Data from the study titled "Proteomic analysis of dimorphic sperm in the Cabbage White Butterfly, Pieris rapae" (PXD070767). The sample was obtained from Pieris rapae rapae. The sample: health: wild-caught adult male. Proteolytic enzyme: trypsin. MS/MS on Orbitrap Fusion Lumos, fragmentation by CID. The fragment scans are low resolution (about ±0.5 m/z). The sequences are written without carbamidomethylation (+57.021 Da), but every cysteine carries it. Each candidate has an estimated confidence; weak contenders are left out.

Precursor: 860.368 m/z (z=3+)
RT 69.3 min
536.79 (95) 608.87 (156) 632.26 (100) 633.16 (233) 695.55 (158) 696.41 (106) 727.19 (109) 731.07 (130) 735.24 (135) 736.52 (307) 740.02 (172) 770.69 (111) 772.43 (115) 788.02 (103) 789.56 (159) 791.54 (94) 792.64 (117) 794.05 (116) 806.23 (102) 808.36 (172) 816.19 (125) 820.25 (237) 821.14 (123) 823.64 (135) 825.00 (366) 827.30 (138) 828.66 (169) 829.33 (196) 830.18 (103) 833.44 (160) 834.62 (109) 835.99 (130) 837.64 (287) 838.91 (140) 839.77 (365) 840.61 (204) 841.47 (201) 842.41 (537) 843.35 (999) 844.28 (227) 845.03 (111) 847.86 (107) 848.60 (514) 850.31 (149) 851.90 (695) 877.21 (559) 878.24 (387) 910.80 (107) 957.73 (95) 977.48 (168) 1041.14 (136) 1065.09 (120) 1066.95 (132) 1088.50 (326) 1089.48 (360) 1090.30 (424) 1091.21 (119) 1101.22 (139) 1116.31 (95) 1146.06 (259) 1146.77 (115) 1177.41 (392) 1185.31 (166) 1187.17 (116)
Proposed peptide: TGITHEEFSVDWSNVDEDNDNR - 90%
Modifications: none
Chemical formula: C107H155N31O44
Theoretical neutral mass: 2578.0844 Da
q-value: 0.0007
Protein match: Seminal fluid protein, trypsin-like serine protease domain (A0A220K8M8)
Precursor neutral mass: 2578.082 Da
Residues the ladder does not order: T1-S9, N14-V15, D16-E17, D18-N19, D20-R22
Annotated peaks:
m/z 608.87: b11(2+)
m/z 633.16: y5
m/z 736.52: y18(3+) or b13-18(2+)
m/z 740.02: y12(2+)
m/z 789.56: y13(2+)
m/z 851.90: b15(2+)
m/z 877.21: y7
m/z 878.24: y7 isotope
m/z 1088.50: b19(2+)
m/z 1090.30: y9
m/z 1091.21: y9 isotope
m/z 1177.41: y10